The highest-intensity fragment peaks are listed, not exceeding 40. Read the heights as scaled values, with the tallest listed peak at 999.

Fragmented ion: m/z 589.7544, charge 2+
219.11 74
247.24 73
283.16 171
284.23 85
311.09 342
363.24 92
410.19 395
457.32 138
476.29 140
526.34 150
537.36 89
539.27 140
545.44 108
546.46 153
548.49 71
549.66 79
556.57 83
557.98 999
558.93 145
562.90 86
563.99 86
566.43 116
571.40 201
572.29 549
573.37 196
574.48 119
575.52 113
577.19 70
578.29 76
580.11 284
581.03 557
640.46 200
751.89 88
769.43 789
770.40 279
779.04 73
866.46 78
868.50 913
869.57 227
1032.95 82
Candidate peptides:
* M[+15.9949]YVENYSEK (99%)
Modified residues: oxidation on M1; Formula: C51H75N11O19S; Error: -1.6 ppm; Share of listed intensity explained: 49%; Observed mass: 1177.494 Da
Assignments:
868.50: y7
769.43: y6
581.03: parent-H2O^2
410.19: b3
311.09: b2
770.40: y6 13C
869.57: y7 13C
640.46: y5
283.16: a2
526.34: y4
539.27: b4
363.24: y3

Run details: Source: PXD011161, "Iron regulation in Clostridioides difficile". Organism: Clostridioides difficile 050-P50-2011. Sample conditions: material: cells (cytoplasmic proteome); genotype: wild type; treatment: high iron; dose: 15 µM iron; time: exponential growth phase; medium: Clostridium difficile minimal medium (CDMM). Proteolytic enzyme: trypsin. The mass spectrometer used was LTQ Orbitrap Elite, with CID as the fragmentation method. Expect fragment mass errors of up to 0.5 m/z.